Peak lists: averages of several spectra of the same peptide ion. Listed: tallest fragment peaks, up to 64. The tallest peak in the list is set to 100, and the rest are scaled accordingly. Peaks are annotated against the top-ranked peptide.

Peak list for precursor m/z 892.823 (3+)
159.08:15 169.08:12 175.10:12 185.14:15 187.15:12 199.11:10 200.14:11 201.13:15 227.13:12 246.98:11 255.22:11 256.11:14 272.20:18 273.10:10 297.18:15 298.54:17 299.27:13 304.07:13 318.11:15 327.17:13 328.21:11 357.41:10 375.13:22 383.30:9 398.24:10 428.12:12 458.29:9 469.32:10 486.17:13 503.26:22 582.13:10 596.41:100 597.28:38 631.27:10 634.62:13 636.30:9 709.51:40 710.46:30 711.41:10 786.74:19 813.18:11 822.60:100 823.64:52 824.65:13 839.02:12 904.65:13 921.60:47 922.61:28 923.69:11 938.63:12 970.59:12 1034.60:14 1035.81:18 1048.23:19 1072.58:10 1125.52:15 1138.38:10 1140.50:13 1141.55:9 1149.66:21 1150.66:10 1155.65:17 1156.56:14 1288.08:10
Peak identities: y1 at 175.10; y2 at 272.20; y4 at 428.12; y6 at 596.41; y7 at 709.51; y8 at 822.60; y9 at 921.60; y10 at 1034.60; y11 at 1149.66; b3 at 318.11; b4 at 375.13; b5 at 503.26; b9 at 970.59; b11 at 1155.65; y2-NH3 at 255.22; y9-NH3 at 904.65; b2-H2O at 187.15; y6 isotope at 597.28; y8 isotope at 823.64; y9 isotope at 922.61; y11 isotope at 1150.66; b11 isotope at 1156.56
Candidate: GFLGQPQLENALAGMDLVIIPAGVPR 99%
Molecular formula: C121H198N32O34S
Bond coverage: 14 of 25
Residues whose order the peaks leave open: G1-L3, P6-E9, N10-A11, L12-M15, P21-A22, G23-V24

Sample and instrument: The sample analysed here came from Zea mays. How were the ions fragmented? By HCD. MS2 resolution: low (0.5 m/z tolerance).